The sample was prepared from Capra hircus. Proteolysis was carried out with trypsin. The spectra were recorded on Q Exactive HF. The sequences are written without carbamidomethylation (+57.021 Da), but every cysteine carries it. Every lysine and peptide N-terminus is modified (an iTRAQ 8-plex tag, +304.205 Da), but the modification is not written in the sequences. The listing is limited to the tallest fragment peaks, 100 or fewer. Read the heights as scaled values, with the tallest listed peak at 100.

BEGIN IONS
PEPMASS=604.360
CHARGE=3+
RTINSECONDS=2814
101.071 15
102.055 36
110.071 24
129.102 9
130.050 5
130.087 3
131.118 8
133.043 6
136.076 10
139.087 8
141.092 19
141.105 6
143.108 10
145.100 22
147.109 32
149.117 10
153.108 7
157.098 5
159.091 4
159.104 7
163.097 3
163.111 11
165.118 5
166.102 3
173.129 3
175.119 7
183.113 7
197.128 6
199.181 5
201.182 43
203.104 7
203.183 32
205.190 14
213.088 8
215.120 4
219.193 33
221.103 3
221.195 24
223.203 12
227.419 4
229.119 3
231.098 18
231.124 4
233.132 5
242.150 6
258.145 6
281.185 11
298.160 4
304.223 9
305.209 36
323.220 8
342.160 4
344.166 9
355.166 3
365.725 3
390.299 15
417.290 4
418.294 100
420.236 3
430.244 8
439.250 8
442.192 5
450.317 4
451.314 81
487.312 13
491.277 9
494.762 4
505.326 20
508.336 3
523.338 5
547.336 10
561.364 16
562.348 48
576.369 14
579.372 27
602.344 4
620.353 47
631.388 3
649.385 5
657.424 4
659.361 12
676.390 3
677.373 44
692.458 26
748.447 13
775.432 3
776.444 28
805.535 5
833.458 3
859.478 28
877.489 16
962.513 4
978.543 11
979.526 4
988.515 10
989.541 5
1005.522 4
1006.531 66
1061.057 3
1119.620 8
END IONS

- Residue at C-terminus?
  Lysine, K.

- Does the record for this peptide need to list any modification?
  Yes, the following: deamidation on N3.

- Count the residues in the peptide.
  11 residues in total.

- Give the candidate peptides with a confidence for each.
  LSN[Deamidated]GVTEILQK [firm, 99%]

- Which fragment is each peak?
  Q immonium = 101.071; E immonium = 102.055; internal GV-CO = 129.102; internal GV = 157.098; internal TE-CO = 203.104; internal TE-H2O = 213.088; internal TE = 231.098; internal LQ = 242.150; internal GVT = 258.145; whole tag = 305.209; a1+ = 390.299; b1+ = 418.294; y1+ = 451.314; b2-H2O+ = 487.312; b2+ = 505.326; y2-H2O+ = 561.364; y2-NH3+ = 562.348; y2+ = 579.372; b3-H2O+ = 602.344; b3+ = 620.353; b4-H2O+ = 659.361; b4+ = 677.373; y3+ = 692.458; a5+ = 748.447; b5+ = 776.444; y4+ = 805.535; b6-H2O+ = 859.478; b6+ = 877.489; b7-H2O+ = 988.515; b7+ = 1006.531; b8+ = 1119.620